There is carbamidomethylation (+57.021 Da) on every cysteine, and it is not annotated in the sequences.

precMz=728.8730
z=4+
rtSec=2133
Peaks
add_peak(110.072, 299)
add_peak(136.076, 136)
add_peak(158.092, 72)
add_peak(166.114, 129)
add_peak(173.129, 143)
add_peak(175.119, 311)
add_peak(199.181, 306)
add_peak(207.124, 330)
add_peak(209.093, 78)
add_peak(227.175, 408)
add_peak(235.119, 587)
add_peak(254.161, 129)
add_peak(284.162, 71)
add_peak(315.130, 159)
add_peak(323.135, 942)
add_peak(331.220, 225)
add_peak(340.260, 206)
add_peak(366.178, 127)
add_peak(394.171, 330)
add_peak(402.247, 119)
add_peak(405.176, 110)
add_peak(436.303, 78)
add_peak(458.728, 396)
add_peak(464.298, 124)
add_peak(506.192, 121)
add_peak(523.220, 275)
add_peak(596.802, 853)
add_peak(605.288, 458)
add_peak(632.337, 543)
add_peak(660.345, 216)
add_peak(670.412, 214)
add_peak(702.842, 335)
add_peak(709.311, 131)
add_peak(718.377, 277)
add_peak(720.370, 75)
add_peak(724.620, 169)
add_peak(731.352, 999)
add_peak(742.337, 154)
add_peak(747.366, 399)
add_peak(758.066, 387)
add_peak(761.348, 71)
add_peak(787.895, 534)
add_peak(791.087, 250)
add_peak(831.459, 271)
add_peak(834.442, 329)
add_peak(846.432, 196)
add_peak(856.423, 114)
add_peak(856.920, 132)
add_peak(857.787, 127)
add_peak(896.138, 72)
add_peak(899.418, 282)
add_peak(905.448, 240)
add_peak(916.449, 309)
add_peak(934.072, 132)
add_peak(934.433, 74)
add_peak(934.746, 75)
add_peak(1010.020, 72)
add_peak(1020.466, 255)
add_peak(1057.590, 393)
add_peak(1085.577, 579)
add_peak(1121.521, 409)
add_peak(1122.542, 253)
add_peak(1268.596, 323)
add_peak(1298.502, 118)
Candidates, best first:
1) EPNAEVPRPIPHIGPDYIPTEEERR with an M+1 precursor (prob. 0.90)
PTMs: none; Elemental formula: C128H199N37O41; Intensity explained: 58%; Backbone bonds with an ion: 12 of 24; Source protein: OCIA domain-containing protein 1 (OCIAD1, Q9NX40); Position in protein: 9-33; Measured neutral mass: 2911.463 Da (M+1 peak); Residues whose order the peaks leave open: E1-N3, A4-E5, P7-R8, P9-P11, P15-D16, Y17-I18, P19-E23
Peaks accounted for:
- 110.072: immonium H
- 136.076: immonium Y
- 158.092: y1-NH3
- 166.114: y2²⁺
- 175.119: y1
- 207.124: internal PH-CO
- 209.093: b2-H2O
- 235.119: internal PH
- 254.161: internal PR
- 315.130: internal NAE
- 323.135: b3-H2O
- 331.220: y2
- 394.171: b4-H2O
- 458.728: y7²⁺
- 464.298: internal PRPI
- 523.220: b5-H2O
- 596.802: y9²⁺
- 660.345: b12-H2O²⁺
- 702.842: y11²⁺
- 731.352: y12²⁺
- 742.337: internal PTEEER
- 758.066: y19³⁺
- 787.895: y13²⁺
- 791.087: y20³⁺
- 856.423: y14²⁺
- 856.920: y14²⁺ 13C
- 857.787: y22³⁺
- 899.418: y7-NH3
- 916.449: y7
- 1010.020: y17²⁺
- 1085.577: b10-H2O

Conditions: Derived from Homo sapiens. Digestion enzyme: trypsin. The experiment used HCD for fragmentation.